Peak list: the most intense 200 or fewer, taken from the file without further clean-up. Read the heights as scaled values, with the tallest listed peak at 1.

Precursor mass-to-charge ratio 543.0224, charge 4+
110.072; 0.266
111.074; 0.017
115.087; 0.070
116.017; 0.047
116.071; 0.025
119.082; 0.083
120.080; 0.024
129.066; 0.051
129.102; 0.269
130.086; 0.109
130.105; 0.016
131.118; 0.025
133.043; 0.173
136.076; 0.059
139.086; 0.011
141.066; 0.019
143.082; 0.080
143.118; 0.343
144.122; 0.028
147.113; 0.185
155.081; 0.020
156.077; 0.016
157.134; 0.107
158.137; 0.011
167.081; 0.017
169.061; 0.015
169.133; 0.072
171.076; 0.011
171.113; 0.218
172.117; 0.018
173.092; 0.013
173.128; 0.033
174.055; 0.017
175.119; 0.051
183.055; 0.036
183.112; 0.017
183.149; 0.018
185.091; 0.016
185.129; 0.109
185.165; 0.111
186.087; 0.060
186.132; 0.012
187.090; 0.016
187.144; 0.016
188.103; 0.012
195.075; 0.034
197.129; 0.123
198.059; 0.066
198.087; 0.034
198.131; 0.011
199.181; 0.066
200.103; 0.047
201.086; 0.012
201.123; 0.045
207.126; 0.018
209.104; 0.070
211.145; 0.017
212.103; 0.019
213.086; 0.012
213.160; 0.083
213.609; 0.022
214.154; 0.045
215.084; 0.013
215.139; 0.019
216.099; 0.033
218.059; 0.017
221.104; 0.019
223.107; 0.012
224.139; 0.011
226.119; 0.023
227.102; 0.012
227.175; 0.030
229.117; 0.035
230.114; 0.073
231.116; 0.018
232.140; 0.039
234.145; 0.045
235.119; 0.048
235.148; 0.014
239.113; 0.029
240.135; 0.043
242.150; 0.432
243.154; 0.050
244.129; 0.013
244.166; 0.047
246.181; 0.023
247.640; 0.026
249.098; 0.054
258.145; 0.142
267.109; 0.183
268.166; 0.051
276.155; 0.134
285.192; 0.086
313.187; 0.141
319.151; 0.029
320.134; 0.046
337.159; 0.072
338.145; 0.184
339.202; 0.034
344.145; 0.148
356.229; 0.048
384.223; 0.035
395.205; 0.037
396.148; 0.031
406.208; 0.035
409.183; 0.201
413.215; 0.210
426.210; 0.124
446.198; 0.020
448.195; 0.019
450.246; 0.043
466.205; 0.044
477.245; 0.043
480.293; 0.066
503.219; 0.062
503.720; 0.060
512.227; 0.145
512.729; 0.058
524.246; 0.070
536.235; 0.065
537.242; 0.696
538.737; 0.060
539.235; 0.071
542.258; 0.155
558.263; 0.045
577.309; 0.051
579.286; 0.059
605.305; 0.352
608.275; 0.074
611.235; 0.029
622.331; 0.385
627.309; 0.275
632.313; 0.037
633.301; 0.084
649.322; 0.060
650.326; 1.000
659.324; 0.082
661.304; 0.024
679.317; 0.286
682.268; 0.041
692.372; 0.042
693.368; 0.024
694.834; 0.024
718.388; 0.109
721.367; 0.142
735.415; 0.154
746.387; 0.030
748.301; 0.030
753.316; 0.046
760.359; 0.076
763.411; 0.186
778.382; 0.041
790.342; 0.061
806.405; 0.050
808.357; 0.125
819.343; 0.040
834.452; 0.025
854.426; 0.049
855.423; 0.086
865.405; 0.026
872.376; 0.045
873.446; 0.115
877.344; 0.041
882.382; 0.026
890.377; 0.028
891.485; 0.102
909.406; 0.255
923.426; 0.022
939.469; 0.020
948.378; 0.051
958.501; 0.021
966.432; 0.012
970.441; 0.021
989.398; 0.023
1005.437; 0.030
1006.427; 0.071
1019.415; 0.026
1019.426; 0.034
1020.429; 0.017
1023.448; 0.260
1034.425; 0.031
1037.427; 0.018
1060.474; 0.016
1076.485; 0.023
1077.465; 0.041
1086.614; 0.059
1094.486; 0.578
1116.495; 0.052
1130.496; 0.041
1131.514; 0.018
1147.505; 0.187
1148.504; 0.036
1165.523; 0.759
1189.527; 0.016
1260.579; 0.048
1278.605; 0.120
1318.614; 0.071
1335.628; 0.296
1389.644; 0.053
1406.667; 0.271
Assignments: 110.072 (Imm-H) | 111.074 (Imm-H M+1) | 115.087 (internal-AA-CO) | 129.066 (internal-AG) | 129.102 (y1-H2O) | 130.086 (y1-NH3) | 130.105 (y1-H2O M+1) | 143.082 (internal-AA) | 143.118 (internal-GL-CO) | 144.122 (internal-GL-CO M+1) | 147.113 (y1) | 157.134 (internal-LA-CO) | 158.137 (internal-LA-CO M+1) | 171.113 (internal-GL) | 172.117 (internal-GL M+1) | 173.092 (a2) | 185.129 (internal-LA) | 186.087 (internal-AN) | 186.132 (internal-LA M+1) | 187.090 (internal-AN M+1) | 188.103 (internal-NT-CO) | 198.087 (internal-NT-H2O) | 199.181 (internal-LL-CO) | 200.103 (internal-AQ) | 201.086 (b2) | 209.104 (internal-HA) | 214.154 (internal-QL-CO) | 216.099 (internal-NT) | 227.175 (internal-LL) | 239.113 (internal-EH-CO) | 242.150 (internal-QL) | 243.154 (internal-QL M+1) | 249.098 (internal-EH-H2O) | 258.145 (y2-H2O) | 267.109 (internal-EH) | 276.155 (y2) | 313.187 (internal-AQL) | 320.134 (b3-H2O) | 338.145 (b3) | 395.205 (y3-H2O) | 396.148 (internal-EHE) | 409.183 (b4) | 413.215 (y3) | 446.198 (y7-H2O^2) | 450.246 (internal-HAQL) | 466.205 (internal-EHAQ) | 503.219 (y8-H2O^2) | 503.720 (y8-H2O^2 M+1) | 512.227 (y8^2) | 512.729 (y8^2 M+1) | 524.246 (y4-H2O) | 537.242 (b5) | 538.737 (y9-H2O^2) | 539.235 (y9-NH3^2) | 622.331 (b13-NH3^2) | 632.313 (b6-H2O) | 633.301 (b6-NH3) | 650.326 (b6) | 661.304 (y5-H2O) | 679.317 (y5) | 694.834 (y13-H2O^2) | 735.415 (a7) | 746.387 (b7-NH3) | 763.411 (b7) | 790.342 (y6-H2O) | 808.357 (y6) | 834.452 (b8) | 909.406 (y7) | 1005.437 (y8-H2O) | 1006.427 (y8-NH3) | 1023.448 (y8) | 1076.485 (y9-H2O) | 1077.465 (y9-NH3) | 1094.486 (y9) | 1147.505 (y10-H2O) | 1148.504 (y10-H2O M+1) | 1165.523 (y10) | 1278.605 (y11) | 1335.628 (y12) | 1389.644 (y13-NH3) | 1406.667 (y13)
First choice: AEHAQLLAGLAANTEHEHEK (confidence 0.99)
Modifications: none | Chemical formula: C92H145N29O32 | Calculated monoisotopic mass: 2168.0610 Da | Error: -0.3 ppm | Share of listed intensity explained: 66% | Bonds covered: 17 of 19 | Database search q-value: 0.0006 | Order not shown by the fragments: A1-E2, H16-E17

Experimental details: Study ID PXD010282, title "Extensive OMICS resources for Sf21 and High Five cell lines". Organisms in this study: Spodoptera frugiperda and Trichoplusia ni. Experimental condition: strain: Sf21; material: cells; extract: tryptic peptides, high pH reversed-phase prefractionated; method: MaxQuant Andromeda peak list, HCD FTMS. Digestion enzyme: trypsin. Fragment peaks have been charge-reduced to 1+ wherever their charge could be determined.